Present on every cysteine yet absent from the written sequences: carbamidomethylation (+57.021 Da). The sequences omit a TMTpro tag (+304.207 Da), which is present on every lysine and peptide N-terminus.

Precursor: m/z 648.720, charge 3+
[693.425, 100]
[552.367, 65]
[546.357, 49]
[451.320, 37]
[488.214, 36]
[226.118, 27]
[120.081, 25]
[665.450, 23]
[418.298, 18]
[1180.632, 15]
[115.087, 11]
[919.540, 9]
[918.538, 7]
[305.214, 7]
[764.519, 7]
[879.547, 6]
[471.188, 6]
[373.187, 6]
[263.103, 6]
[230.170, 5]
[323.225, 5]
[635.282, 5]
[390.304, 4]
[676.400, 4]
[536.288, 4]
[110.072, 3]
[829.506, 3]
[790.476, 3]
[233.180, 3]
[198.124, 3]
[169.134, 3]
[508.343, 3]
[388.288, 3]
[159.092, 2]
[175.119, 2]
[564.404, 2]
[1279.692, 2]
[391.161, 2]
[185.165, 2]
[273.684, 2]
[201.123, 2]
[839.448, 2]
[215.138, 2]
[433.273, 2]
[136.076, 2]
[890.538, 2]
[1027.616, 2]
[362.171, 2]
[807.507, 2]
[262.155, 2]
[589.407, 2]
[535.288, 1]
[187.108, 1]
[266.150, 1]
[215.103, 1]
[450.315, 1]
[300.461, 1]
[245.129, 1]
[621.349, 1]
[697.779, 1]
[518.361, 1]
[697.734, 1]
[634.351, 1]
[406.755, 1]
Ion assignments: [(451.32, "y1"), (552.37, "y2"), (665.45, "y3"), (764.52, "y4"), (879.55, "y5"), (418.30, "b1"), (546.36, "b2"), (693.43, "b3"), (790.48, "b4"), (918.54, "b5"), (1180.63, "b7"), (1279.69, "b8"), (676.40, "b3-NH3"), (390.30, "a1"), (518.36, "a2"), (890.54, "a5"), (187.11, "int(DV-CO)"), (198.12, "int(PQ-CO)"), (215.10, "int(DV)"), (215.14, "int(IT)"), (226.12, "int(PQ)"), (245.13, "int(FP)"), (263.10, "int(FD)"), (362.17, "int(FDV)"), (373.19, "int(QFP)"), (391.16, "int(QFD)"), (488.21, "int(PQFD)"), (120.08, "Imm-F"), (305.21, "intact tag")]
Rank 1: IQFPQFDVITK [99%]
Modifications: only the fixed ones; Molecular formula: C80[13C]14H148N16[15N]4O23; Bond coverage: 10 of 10; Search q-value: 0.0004; Observed mass: 1943.138 Da

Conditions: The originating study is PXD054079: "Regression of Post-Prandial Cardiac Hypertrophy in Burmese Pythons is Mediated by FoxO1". This one is from Python bivittatus. The sample: material: heart ventricle tissue; mixed: pooled feeding timepoints (TMT multiplex). For digestion, trypsin was used. The instrument in this experiment was Q Exactive HF-X. The software merged each recognised isotope cluster into one peak at charge 1.